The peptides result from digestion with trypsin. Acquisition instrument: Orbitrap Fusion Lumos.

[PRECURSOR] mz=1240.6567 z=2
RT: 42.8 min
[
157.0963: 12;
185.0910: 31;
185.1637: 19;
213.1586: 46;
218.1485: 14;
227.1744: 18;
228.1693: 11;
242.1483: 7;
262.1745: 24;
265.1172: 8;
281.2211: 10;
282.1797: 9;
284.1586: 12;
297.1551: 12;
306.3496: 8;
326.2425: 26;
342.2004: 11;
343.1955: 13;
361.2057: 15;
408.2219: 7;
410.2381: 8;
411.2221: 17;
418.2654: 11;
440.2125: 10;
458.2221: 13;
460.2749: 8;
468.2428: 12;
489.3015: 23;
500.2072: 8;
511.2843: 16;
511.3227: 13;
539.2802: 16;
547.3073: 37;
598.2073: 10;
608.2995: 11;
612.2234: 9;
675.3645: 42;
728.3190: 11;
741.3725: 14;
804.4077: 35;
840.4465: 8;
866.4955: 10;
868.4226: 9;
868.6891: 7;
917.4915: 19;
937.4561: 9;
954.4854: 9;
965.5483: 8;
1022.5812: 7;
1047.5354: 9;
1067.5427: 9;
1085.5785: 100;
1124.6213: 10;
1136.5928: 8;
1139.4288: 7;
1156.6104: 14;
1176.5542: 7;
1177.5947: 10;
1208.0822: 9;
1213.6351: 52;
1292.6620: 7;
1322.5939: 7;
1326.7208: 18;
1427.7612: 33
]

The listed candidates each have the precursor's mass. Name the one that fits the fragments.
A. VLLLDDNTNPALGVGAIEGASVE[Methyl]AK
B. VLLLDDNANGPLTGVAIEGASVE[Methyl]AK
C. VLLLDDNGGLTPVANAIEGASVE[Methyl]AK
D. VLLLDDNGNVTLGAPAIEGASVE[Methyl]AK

Pick D, VLLLDDNGNVTLGAPAIEGASVE[Methyl]AK.

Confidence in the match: 0.90
Matched peaks: y11 at 1085.5785; y13 at 1213.6351; b2 at 213.1586; y7 at 675.3645; y5 at 547.3073; y8 at 804.4077; y15 at 1427.7612; b3 at 326.2425; a2 at 185.1637; y9 at 917.4915; y14 at 1326.7208; internal LL at 227.1744; internal PAIE at 411.2221; internal PAIEGA at 539.2802; y3 at 361.2057; y12 at 1156.6104; y2 at 218.1485; y3-H2O at 343.1955; internal PAIEG at 468.2428; internal GAPA at 297.1551; internal LLD at 342.2004; b9-NH3 at 937.4561; b9 at 954.4854; internal PAI at 282.1797; y4 at 460.2749; b8 at 840.4465; b11-H2O at 1136.5928; internal LGA at 242.1483